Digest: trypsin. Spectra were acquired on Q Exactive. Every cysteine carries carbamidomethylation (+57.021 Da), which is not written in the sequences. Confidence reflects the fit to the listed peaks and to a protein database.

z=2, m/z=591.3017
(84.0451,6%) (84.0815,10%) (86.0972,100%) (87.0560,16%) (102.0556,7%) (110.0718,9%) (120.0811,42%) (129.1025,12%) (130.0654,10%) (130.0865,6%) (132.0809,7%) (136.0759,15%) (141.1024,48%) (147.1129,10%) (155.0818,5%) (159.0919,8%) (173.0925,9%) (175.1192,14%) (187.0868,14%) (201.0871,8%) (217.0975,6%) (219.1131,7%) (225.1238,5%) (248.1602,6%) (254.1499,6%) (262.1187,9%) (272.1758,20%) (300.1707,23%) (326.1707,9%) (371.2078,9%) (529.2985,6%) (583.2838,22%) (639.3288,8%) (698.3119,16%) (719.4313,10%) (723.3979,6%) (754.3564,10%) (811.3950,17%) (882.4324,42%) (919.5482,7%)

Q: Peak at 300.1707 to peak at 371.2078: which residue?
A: A gap of 71.0371 fits alanine (A), residue mass 71.0371.

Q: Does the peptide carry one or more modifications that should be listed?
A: No, nothing to report.

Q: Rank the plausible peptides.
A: LWAIDGSTYR [confident, 99%]

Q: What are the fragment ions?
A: 86.10: immonium L/I | 136.08: immonium Y | 159.09: immonium W | 175.12: y1 | 272.18: a2 | 300.17: b2 | 371.21: b3 | 583.28: y5 | 698.31: y6 | 811.40: y7 | 882.43: y8

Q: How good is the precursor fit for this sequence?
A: The expected m/z is 591.3011, making the error +1.0 ppm.

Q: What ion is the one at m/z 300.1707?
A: The peak at m/z 300.1707 is assigned to b2, which represents the first 2 residues (LW), charge 1+.

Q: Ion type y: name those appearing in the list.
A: y1, y5, y6, y7 and y8.